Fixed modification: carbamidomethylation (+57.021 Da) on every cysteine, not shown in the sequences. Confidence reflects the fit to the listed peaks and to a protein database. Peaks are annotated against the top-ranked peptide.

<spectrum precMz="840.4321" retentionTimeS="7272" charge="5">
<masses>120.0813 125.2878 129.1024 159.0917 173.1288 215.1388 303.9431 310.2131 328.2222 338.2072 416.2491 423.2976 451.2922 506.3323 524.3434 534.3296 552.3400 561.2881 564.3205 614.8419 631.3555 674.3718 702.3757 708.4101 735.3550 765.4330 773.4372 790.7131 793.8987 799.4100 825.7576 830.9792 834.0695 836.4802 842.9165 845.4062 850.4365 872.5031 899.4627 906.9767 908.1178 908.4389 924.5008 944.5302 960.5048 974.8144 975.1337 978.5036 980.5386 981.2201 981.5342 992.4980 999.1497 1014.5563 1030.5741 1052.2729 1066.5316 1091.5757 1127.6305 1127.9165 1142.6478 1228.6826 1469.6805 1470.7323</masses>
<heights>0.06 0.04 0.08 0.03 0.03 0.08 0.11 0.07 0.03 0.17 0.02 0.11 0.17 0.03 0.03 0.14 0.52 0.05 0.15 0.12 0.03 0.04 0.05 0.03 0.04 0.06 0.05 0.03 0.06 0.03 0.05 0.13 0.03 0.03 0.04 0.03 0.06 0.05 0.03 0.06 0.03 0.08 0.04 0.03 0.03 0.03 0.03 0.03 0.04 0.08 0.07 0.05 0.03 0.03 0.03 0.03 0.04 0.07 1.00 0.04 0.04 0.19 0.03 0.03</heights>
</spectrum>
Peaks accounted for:
y6	708.41
y7 +G	765.43
y8 +A	836.48
y13	1469.68
y13^2+	735.36
y14^2+ +K	799.41
y15^2+ +S	842.92
y16^2+ +I	899.46
y17^2+ +W	992.50
y21^3+	845.41
y23^3+ +ST	908.12
y25^3+ +SL	974.81
b9	978.50
b10 +I	1091.58
b9-18	960.50
imm. F	120.08
imm. W	159.09
Interpretation: KYSVWIGGSILASLSTFQQM[Oxidation]WISKPEYDEAGPSIVHR at M+1
Probability correct: 0.90
Other possibilities: none close
Modifications: oxidation on M20; Bond coverage: 13 of 36; Observed mass: 4197.124 Da (M+1 peak); Order not shown by the fragments: K1-S9, L11-A12, S13-L14, S15-T16, F17-M20, P25-E29, P32-R37

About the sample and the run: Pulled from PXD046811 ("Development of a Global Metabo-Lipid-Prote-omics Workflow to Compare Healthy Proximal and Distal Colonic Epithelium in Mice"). Derived from Mus musculus. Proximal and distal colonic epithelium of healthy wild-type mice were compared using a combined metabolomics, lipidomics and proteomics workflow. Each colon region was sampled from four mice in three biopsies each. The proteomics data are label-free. Experimental condition: genotype: wild type; health: healthy. Digestion of the proteins employed trypsin. The measurements used Q Exactive HF-X as the mass spectrometer and HCD for fragmentation.